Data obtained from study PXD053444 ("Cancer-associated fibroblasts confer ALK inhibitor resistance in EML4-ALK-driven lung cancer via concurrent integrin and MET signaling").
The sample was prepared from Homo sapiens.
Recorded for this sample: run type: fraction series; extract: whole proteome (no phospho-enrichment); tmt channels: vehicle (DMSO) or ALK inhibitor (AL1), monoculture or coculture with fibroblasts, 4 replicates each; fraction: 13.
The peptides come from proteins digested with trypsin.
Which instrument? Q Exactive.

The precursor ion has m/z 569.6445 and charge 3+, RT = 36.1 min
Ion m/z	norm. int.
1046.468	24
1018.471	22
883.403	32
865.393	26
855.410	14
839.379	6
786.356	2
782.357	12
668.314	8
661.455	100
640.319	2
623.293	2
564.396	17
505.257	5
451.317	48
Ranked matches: {"YRGQYNTYPIK[TMTpro]": "99%"}
Modified residues: a TMTpro tag on K11
Precursor mass error: +0.2 ppm
Explained intensity: 95%
Bonds covered: 6 of 10
Neutral mass: 1705.912 Da
Order not fixed by the main ion series: Y1-Y5
Annotated peaks: [(661.46, "y3"), (451.32, "y1"), (883.40, "b7"), (865.39, "b7-H2O"), (1046.47, "b8"), (1018.47, "a8"), (564.40, "y2"), (855.41, "a7"), (782.36, "b6"), (668.31, "b5"), (640.32, "a5")]